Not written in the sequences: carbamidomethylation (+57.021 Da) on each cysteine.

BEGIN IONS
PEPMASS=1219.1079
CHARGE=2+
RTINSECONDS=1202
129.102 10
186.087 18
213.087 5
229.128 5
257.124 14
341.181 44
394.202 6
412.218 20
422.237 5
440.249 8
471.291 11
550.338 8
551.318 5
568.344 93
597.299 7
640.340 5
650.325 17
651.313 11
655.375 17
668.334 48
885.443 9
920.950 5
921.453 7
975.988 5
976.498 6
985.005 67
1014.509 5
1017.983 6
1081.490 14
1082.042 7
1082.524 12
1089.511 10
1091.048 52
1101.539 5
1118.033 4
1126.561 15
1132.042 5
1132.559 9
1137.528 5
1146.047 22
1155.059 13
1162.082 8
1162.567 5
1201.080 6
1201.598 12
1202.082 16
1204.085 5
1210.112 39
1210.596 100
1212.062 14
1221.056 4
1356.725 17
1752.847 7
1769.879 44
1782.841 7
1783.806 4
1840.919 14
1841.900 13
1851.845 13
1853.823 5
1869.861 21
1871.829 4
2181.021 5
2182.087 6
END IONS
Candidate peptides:
#1 NAAPDKAPGSGDRVSGSSQSPPNLK, very high
Mods: none
Formula: C100H165N33O38
Precursor mass error: +0.8 ppm
Intensity explained: 84%
Backbone bonds with an ion: 14 of 24
Source protein: A-kinase anchor protein 3 (AKAP3, O75969)
Protein positions: 189-213
Protein's organism: Homo sapiens
Observed mass: 2436.201 Da
Residues whose order the peaks leave open: P4-D5, P8-D12, R13-V14, G16-Q19, P22-N23
Peaks accounted for:
471.291  y4
568.344  y5
655.375  y6
1014.509  y10
1101.539  y11
1356.725  y13
1769.879  y18
885.443  y18 2+
1840.919  y19
920.950  y19 2+
985.005  y20 2+
1091.048  y22 2+
1126.561  y23 2+
1162.082  y24 2+
186.087  b2
257.124  b3
597.299  b6
668.334  b7
1081.490  b12
1782.841  b19
1869.861  b20
1089.511  b23 2+
1146.047  b24 2+
129.102  y1-H2O
551.318  y5-NH3
1752.847  y18-NH3
976.498  y20-NH3 2+
1082.042  y22-H2O 2+
1082.524  y22-NH3 2+
650.325  b7-H2O
651.313  b7-NH3
1851.845  b20-H2O
1137.528  b24-NH3 2+
229.128  a3
640.340  a7
1210.112  precursor-H2O 2+
1210.596  precursor-NH3 2+
213.087  int(PD)
341.181  int(PDK)
412.218  int(APDK)
422.237  int(PPNL)
921.453  y19 2+ iso1

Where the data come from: Sampled organism(s): Homo sapiens. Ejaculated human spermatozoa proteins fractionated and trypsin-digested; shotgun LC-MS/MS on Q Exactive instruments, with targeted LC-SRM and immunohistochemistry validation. Recorded for this sample: material: ejaculated spermatozoa. The proteins underwent trypsin digestion. Precursor fragmentation: HCD.